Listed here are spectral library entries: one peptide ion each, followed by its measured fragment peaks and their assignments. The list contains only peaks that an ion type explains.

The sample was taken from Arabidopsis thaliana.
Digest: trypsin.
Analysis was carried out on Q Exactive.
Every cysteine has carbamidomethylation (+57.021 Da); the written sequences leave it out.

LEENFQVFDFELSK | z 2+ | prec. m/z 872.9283
mass_to_charge:120.082 | RelativeIntensity:87 | assignment:immonium F
mass_to_charge:129.103 | RelativeIntensity:41 | assignment:y1-H2O
mass_to_charge:130.088 | RelativeIntensity:17 | assignment:y1-NH3
mass_to_charge:147.114 | RelativeIntensity:19 | assignment:y1
mass_to_charge:215.140 | RelativeIntensity:84 | assignment:a2
mass_to_charge:234.147 | RelativeIntensity:18 | assignment:y2
mass_to_charge:243.136 | RelativeIntensity:86 | assignment:b2
mass_to_charge:276.136 | RelativeIntensity:11 | assignment:int. FQ
mass_to_charge:277.119 | RelativeIntensity:14 | assignment:int. FE
mass_to_charge:347.230 | RelativeIntensity:37 | assignment:y3
mass_to_charge:372.180 | RelativeIntensity:12 | assignment:b3
mass_to_charge:375.203 | RelativeIntensity:11 | assignment:int. FQV
mass_to_charge:391.166 | RelativeIntensity:12 | assignment:int. ENF
mass_to_charge:476.273 | RelativeIntensity:11 | assignment:y4
mass_to_charge:539.215 | RelativeIntensity:17 | assignment:int. FDFE
mass_to_charge:623.339 | RelativeIntensity:55 | assignment:y5
mass_to_charge:633.294 | RelativeIntensity:16 | assignment:b5
mass_to_charge:738.369 | RelativeIntensity:47 | assignment:y6
mass_to_charge:885.440 | RelativeIntensity:100 | assignment:y7
mass_to_charge:984.506 | RelativeIntensity:50 | assignment:y8
mass_to_charge:1095.529 | RelativeIntensity:17 | assignment:y9-NH3
mass_to_charge:1112.564 | RelativeIntensity:41 | assignment:y9
mass_to_charge:1259.638 | RelativeIntensity:21 | assignment:y10
mass_to_charge:1502.730 | RelativeIntensity:14 | assignment:y12
Match confidence: 0.99